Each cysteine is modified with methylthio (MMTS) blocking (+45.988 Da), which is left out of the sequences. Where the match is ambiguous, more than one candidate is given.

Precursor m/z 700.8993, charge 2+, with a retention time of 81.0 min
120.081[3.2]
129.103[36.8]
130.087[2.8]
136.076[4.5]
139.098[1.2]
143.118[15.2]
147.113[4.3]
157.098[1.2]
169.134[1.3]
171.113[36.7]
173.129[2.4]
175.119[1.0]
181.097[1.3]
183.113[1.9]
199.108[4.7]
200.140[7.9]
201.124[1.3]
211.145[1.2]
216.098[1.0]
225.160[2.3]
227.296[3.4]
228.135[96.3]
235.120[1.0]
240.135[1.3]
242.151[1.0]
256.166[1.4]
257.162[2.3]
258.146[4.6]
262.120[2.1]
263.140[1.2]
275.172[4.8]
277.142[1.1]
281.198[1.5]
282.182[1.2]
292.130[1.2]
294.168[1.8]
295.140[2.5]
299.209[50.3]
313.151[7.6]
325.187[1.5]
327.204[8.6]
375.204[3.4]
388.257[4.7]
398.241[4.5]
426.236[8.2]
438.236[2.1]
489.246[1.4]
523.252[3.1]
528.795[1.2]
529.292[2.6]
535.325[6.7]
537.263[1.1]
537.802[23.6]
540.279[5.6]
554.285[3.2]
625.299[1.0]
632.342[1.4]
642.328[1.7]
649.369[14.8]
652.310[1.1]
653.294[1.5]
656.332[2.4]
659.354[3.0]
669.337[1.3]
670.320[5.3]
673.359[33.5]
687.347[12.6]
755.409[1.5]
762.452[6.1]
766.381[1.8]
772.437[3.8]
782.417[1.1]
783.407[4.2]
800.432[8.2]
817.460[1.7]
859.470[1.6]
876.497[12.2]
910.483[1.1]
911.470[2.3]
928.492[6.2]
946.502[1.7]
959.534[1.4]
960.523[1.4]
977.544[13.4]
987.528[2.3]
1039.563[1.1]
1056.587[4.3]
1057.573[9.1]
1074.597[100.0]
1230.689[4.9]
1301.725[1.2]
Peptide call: VAGVPTNINFLQK - 0.99
Elemental formula: C64H105N17O18 | Explained intensity: 80% | Backbone bonds with an ion: 12 of 12 | Termini: one end was not made by the enzyme | Order taken from the database: none
Fragment assignments: y9 (1074.597); b3 (228.135); a4 (299.209); y1-H2O (129.103); b2 (171.113); y9^2 (537.802); a2 (143.118); y5 (649.369); y8 (977.544); int(PTNINF) (687.347); y7 (876.497); y9-NH3 (1057.573); b4 (327.204); int(PTNI) (426.236); a3 (200.140); int(PTN) (313.151); y4 (535.325); y6 (762.452); int(PTNIN) (540.279); y11 (1230.689); y2 (275.172); int(PT) (199.108); y3 (388.257); y2-NH3 (258.146); y9-H2O (1056.587); y1 (147.113); int(INF) (375.204); immonium F (120.081); y1-NH3 (130.087); y9-NH3^2 (529.292); int(PTN-H2O) (295.140); y2-H2O (257.162); int(NF) (262.120); y7-NH3 (859.470); int(AGVP) (325.187); y8-H2O (959.534); y5-NH3 (632.342); y8-NH3 (960.523); int(NINF) (489.246); int(PT-H2O) (181.097); y12 (1301.725); y9-H2O^2 (528.795); int(GV) (157.098); int(LQ) (242.151); int(TN) (216.098)

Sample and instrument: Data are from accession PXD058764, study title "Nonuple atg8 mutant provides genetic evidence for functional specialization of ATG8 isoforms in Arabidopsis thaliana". This one is from Arabidopsis thaliana. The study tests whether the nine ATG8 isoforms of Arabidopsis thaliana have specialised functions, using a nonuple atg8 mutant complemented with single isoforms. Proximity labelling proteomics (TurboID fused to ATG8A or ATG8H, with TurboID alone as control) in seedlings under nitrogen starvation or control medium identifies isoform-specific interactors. Proteins were digested with trypsin. The instrument was Orbitrap Exploris 480, and the fragmentation method was HCD.